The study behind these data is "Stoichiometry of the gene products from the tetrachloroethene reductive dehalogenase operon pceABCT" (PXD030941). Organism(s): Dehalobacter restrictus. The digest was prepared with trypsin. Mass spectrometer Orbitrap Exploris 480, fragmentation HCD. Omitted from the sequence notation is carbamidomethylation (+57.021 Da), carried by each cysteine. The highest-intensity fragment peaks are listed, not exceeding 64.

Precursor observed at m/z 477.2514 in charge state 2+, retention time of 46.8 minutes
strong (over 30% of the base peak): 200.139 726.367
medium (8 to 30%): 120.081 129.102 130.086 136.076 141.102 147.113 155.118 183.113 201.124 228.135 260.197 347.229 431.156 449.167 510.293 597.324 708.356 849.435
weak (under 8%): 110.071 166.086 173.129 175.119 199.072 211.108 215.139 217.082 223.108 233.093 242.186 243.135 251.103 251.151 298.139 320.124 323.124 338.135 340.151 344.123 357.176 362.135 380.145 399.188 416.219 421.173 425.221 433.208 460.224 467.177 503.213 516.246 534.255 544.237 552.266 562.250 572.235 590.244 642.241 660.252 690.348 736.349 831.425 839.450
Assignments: 129.102 y1-H2O | 130.086 y1-NH3 | 136.076 Imm-Y | 147.113 y1 | 173.129 int(SI-CO) | 183.113 int(SI-H2O) | 199.072 int(ES-H2O) | 200.139 a2 | 201.124 int(SI) | 211.108 b2-NH3 | 215.139 int(IE-CO) | 217.082 int(ES) | 223.108 int(SY-CO) | 228.135 b2 | 233.093 int(SY-H2O) | 242.186 y2-H2O | 243.135 int(IE) | 251.103 int(SY) | 260.197 y2 | 320.124 int(SYS-H2O) | 338.135 int(SYS) | 340.151 b3-NH3 | 347.229 y3 | 357.176 b3 | 362.135 int(ESY-H2O) | 380.145 int(ESY) | 467.177 int(ESYS) | 510.293 y4 | 590.244 b5-NH3 | 597.324 y5 | 708.356 y6-H2O | 726.367 y6 | 839.450 y7
Top candidate: NIESYSIK
Confidence: secure, 99%
Calculated mass: 952.4866 Da
Share of listed intensity explained: 75%
Cleavages seen: 7 of 7
Protein: 2-hydroxyacyl-CoA dehydratase (GQ588_12615, A0A857DJ96)
Residues: 336-343
Species: Dehalobacter restrictus
Neutral mass: 952.488 Da
Termini: one end was not made by the enzyme
Stretches of unproven order: none